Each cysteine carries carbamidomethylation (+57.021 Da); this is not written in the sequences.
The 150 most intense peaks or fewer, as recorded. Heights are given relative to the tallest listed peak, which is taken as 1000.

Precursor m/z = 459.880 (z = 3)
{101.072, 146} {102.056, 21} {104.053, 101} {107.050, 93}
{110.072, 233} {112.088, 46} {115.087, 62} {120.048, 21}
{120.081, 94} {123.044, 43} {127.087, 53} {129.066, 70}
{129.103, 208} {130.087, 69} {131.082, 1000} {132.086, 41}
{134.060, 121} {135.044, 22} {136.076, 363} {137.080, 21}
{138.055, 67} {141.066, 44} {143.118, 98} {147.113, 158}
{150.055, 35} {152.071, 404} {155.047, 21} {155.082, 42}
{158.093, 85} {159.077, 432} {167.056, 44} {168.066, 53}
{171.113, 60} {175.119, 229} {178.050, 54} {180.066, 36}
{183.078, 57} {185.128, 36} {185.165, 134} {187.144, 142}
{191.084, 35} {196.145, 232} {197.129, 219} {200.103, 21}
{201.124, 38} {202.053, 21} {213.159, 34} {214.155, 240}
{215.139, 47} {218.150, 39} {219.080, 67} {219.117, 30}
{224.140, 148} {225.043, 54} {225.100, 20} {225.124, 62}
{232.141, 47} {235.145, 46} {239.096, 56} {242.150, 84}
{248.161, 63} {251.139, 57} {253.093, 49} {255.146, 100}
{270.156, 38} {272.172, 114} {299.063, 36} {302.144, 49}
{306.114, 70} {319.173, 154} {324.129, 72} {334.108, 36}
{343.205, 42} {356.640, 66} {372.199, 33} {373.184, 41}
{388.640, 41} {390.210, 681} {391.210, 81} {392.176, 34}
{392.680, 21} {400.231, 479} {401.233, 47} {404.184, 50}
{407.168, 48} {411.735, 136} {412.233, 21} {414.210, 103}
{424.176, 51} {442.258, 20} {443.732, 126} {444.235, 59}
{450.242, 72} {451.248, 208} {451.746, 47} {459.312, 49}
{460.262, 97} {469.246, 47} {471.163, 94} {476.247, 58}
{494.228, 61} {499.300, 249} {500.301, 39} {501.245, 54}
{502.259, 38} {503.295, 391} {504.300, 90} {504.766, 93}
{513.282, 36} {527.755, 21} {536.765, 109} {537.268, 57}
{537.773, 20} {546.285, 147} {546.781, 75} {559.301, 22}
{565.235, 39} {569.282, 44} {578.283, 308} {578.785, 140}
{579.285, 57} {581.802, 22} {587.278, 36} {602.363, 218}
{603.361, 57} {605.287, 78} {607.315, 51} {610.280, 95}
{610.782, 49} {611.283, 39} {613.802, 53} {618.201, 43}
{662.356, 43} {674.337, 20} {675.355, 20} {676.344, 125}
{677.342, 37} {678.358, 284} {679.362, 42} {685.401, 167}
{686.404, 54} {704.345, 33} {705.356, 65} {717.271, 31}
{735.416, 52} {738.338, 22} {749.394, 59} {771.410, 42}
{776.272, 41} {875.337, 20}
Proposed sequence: SAM[Oxidation]ADHM[Oxidation]VIASGR
Posterior probability: 99%
PTMs: oxidation on M3 and oxidation on M7; Matched intensity: 42%; Protein match: Iojap-like protein (Pden_2518, A1B511); Species: Paracoccus denitrificans; Order not shown by the fragments: S1-A2
Ions assigned: 131.082 = a2+, 390.210 = y4+, 159.077 = b2+, 503.295 = y5+, 578.283 = y11-CH4SO++, 110.072 = Imm-H, 175.119 = y1+, 602.363 = y6+, 685.401 = y7-CH4SO+, 319.173 = y3+, 578.785 = y11-CH4SO++ isotope, 411.735 = y8-CH4SO++, 443.732 = y8++, 536.765 = y10++, 104.053 = Imm-M, 610.280 = y11++, 504.766 = y10-CH4SO++, 504.300 = y5+ isotope, 158.093 = y1-NH3+, 391.210 = y4+ isotope, 324.129 = int(ADH), 306.114 = b3+, 749.394 = y7+, 444.235 = y8++ isotope, 537.268 = y10++ isotope, 579.285 = y11-CH4SO++ 2nd isotope, 501.245 = y9++, 686.404 = y7-CH4SO+ isotope, 302.144 = y3-NH3+, 610.782 = y11++ isotope, 469.246 = y9-CH4SO++, 232.141 = y2+, 112.088 = Imm-R-NH3, 141.066 = b2-H2O+, 373.184 = y4-NH3+, 388.640 = b7++, 776.272 = b7+, 132.086 = a2+ isotope, 565.235 = b6-CH4SO+, 611.283 = y11++ 2nd isotope, 334.108 = int(M[Oxidation]AD), 372.199 = y4-H2O+, 527.755 = y10-H2O++, 412.233 = y8-CH4SO++ isotope, 537.773 = y10++ 2nd isotope, 875.337 = b8+

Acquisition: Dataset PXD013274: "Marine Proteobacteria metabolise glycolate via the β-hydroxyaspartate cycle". Origin (species): Paracoccus denitrificans PD1222. Sample conditions: strain: PD1222; material: cells; time: mid-exponential phase; extract: SDS lysate, tryptic peptides (SP3). Enzyme: trypsin. Instrument = Q Exactive.